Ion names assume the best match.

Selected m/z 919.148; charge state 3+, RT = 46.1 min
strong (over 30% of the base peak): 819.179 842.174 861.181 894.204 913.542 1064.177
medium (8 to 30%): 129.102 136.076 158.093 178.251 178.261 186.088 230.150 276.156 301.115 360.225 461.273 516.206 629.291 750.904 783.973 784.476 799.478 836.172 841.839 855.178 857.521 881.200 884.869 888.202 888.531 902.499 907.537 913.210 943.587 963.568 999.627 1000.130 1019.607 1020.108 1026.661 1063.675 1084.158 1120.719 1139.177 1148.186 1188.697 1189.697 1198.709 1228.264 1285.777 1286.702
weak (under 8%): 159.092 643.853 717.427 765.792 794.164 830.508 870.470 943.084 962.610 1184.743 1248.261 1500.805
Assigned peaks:
ion	m/z
y12	1286.702
y8	902.499
y2	276.156
y12^2+	643.853
Proposed peptides:
1) ASLGALQNLTAGSGPMPTSVAQTVVQKE | 0.60
2) none of these | 0.40
Neutral mass: 2754.422 Da

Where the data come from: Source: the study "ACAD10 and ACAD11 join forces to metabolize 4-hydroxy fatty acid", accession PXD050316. Sample from Homo sapiens. Sample conditions: material: cell lysate affinity pull-down; extract: anti-HA pull-down. Proteolytic enzyme: Glu-C. Tandem mass spectra were obtained on Orbitrap Fusion Lumos by means of HCD fragmentation.